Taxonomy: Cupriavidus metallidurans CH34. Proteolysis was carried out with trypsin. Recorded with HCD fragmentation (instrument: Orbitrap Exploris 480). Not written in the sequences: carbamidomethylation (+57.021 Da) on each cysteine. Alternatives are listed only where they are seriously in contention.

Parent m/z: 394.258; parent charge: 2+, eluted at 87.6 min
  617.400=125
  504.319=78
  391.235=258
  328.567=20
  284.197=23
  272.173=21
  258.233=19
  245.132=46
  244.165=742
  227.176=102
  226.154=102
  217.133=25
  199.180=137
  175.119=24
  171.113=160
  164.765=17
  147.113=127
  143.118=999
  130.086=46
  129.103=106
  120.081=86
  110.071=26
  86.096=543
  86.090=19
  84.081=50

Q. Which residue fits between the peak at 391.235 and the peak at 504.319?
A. Difference 113.084, in line with leucine or isoleucine (L/I) (residue mass 113.084).

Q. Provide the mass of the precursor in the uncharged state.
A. Taking the proton mass 1.00728 off the m/z and then multiplying by 2 gives 786.501 Da.

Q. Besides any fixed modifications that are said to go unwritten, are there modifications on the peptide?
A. No, there is none to report.

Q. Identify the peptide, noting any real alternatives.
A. GILIFPK, confident

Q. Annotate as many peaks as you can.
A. y1 = 147.113 | y2 = 244.165 | y3 = 391.235 | y4 = 504.319 | y5 = 617.400 | b2 = 171.113 | b3 = 284.197 | y1-H2O = 129.103 | y1-NH3 = 130.086 | y2-H2O = 226.154 | a2 = 143.118 | internal IL-CO = 199.180 | internal IL = 227.176 | immonium K-NH3 = 84.081 | immonium L/I = 86.096 | immonium F = 120.081

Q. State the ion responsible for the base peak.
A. The ion a2 gives the peak at m/z 143.118; it corresponds to the first 2 residues (GI), charge 1+, minus CO.

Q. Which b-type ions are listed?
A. b2 and b3.

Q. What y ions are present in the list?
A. y1, y2, y3, y4 and y5.